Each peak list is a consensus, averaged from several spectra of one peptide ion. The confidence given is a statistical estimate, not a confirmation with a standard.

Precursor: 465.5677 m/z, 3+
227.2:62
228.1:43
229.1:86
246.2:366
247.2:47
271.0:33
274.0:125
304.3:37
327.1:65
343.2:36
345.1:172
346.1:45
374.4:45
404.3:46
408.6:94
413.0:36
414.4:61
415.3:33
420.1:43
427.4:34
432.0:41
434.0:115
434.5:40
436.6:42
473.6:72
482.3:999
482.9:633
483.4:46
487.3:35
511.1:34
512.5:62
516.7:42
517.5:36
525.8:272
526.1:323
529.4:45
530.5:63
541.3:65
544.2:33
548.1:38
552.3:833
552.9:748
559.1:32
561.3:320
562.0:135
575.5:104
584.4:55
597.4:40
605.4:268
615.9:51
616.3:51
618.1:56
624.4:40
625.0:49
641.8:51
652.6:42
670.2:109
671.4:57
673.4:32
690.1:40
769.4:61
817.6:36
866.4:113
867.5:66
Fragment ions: 482.3 [y8^2]; 552.3 [y10-18^2]; 246.2 [a2]; 526.1 [y9^2]; 561.3 [y10^2]; 345.1 [b3]; 274.0 [b2]; 434.0 [y7^2]; 866.4 [y7]; 670.2 [y5]; 867.5 [y7 iso1]; 541.3 [y4]; 769.4 [y6]; 432.0 [b4]
Ranking:
1. C[Carbamidomethyl]LASPPVEHWAK - 99%
Elemental formula: C63H95N17O17S; Calculated monoisotopic mass: 1393.6813 Da; Matched intensity: 47%; Backbone bonds with an ion: 7 of 11; Taxon: Schizosaccharomyces pombe; Order taken from the database: C1-L2, H9-K12

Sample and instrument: Sample origin: Schizosaccharomyces pombe. Fragmentation | CID. The fragment scans are low resolution (about ±0.5 m/z).